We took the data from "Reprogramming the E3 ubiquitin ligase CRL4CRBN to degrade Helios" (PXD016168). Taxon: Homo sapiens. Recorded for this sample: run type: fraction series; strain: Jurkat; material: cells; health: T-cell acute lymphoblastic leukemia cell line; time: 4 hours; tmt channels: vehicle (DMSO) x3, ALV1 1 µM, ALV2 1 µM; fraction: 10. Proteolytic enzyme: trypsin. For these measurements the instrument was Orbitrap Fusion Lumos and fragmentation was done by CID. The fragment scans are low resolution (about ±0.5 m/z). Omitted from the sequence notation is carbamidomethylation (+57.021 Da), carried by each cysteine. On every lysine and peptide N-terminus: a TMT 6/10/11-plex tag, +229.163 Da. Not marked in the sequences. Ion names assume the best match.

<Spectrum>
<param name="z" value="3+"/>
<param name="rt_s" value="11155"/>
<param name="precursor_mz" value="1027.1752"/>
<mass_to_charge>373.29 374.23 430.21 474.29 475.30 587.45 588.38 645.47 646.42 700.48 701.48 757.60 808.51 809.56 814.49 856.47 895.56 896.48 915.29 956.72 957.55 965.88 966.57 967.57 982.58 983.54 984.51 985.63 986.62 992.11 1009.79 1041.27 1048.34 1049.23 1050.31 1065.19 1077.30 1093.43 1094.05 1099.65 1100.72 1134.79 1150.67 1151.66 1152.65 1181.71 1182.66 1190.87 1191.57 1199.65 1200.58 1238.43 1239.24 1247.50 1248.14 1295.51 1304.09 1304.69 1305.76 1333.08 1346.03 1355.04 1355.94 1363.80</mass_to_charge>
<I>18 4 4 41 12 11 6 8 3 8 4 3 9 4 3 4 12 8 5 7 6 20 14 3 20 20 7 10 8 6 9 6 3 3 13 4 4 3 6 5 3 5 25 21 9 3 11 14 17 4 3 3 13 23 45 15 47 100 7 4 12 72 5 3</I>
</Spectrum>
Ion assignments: 373.29 is y3 +PTR | 474.29 is y4 +T | 587.45 is y5 +L | 700.48 is y6 +L | 985.63 is y9 +GDL | 1199.65 is y11 +TL | 1049.23 is y20++ | 646.42 is b4 | 983.54 is b7 +YSS | 1363.80 is b11 | 1190.87 is b21++ | 1247.50 is b22++ +L | 1304.09 is b23++ +L | 966.57 is b7-NH3 | 982.58 is b17-H2O++ | 374.23 is y3 M+1 | 475.30 is y4 M+1 | 701.48 is y6 M+1 | 984.51 is b7 M+1 | 986.62 is y9 M+1 | 1200.58 is y11 M+1
Matches: {"SSLQ[Deamidated]YSSPAPDGCGDQTLGDLLLTPTR": "likely", "SSLQYSSPAPDGCGDQ[Deamidated]TLGDLLLTPTR": "unlikely"}
These differ only in where the modification sits.